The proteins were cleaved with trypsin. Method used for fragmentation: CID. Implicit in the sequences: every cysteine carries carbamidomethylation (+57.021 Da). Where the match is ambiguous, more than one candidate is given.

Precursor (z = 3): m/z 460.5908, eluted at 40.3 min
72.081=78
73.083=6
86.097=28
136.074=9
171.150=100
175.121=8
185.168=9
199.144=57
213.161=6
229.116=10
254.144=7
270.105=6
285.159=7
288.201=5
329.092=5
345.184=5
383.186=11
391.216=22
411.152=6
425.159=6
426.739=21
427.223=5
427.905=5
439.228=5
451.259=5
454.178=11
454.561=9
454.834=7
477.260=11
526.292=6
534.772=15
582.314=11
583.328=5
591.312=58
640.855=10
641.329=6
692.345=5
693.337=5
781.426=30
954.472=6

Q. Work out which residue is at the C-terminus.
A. Arginine, R.

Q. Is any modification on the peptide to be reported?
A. No.

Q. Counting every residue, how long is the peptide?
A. Number of residues: 13.

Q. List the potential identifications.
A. VVIDTAPTGHTLR [very strong]

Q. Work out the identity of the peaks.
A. 72.081 immonium V, 86.097 immonium L/I, 171.150 a2, 175.121 y1, 199.144 b2, 229.116 int(ID), 288.201 y2, 391.216 y7++, 426.739 y8++, 477.260 y9++, 534.772 y10++, 582.314 y11-H2O++, 583.328 y5, 591.312 y11++, 640.855 y12++, 781.426 y7

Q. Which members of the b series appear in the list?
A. b2.